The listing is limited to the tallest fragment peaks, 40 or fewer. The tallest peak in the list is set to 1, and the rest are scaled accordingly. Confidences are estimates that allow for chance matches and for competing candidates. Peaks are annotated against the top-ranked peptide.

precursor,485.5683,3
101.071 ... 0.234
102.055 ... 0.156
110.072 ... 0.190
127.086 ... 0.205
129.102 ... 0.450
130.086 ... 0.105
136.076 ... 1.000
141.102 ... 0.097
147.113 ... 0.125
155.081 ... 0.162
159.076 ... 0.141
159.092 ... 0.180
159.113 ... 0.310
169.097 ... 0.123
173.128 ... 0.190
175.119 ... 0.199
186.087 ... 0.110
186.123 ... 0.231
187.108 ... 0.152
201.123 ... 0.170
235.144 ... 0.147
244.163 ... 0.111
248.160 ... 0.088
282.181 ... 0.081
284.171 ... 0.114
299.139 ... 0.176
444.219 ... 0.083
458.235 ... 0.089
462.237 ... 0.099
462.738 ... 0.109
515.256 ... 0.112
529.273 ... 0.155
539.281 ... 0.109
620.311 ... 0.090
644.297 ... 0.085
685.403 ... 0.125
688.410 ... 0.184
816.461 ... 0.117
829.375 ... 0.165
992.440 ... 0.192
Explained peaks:
147.11	y1 +K
284.17	y2 +H
458.24	y4 +SS
529.27	y5 +A
829.38	y7 +NE(+57.02)
992.44	y8 +Y
201.12	b2 +IS
129.10	y1-H2O
130.09	y1-NH3
282.18	b3-H2O
173.13	a2
110.07	immonium H
136.08	immonium Y
Candidate peptides:
  ISVYYNE(+57.02)ASSHK, probability 0.75
Observed mass: 1453.683 Da

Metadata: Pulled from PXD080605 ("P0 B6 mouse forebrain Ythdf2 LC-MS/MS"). Material from Mus musculus was analysed. Recorded for this sample: strain: C57BL/6; material: forebrain; time: postnatal day 0; genotype: wild type; treatment: Ythdf2 antibody pull-down; extract: co-immunoprecipitation, in-gel digest. The proteins had been digested by trypsin. Run on Q Exactive Plus, fragmented with HCD.